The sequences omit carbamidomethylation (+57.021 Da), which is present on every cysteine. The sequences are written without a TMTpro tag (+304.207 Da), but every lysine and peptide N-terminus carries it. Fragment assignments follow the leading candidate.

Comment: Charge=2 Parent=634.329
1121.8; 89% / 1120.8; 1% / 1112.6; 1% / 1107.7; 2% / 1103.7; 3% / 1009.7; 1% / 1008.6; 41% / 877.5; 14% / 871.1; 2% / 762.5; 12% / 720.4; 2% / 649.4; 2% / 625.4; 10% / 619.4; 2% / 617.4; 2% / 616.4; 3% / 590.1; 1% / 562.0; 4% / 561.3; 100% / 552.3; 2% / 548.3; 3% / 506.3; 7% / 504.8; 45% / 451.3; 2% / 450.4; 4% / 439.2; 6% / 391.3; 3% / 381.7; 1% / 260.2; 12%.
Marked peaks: 260.2 [y2]; 391.3 [y3]; 506.3 [y4]; 619.4 [y5]; 720.4 [y6]; 548.3 [b3]; 649.4 [b4]; 762.5 [b5]; 877.5 [b6]; 1008.6 [b7]; 1121.8 [b8]; 1103.7 [b8-H2O]; 625.4 [precursor-H2O++]; 1009.7 [b7 isotope]
Candidates:
#1 GGETLDMLQ (99%)
Modifications: only the fixed ones
Calculated monoisotopic mass: 1266.6450 Da
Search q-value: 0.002
Peptide ends: one end was not made by the enzyme
Stretches of unproven order: G1-E3

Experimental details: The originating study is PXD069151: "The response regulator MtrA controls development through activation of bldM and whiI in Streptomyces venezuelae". organism=Streptomyces venezuelae. Proteins were subjected to digestion with trypsin. The spectra come from Orbitrap Eclipse, and fragmentation was by CID. MS2 resolution: low (0.5 m/z tolerance).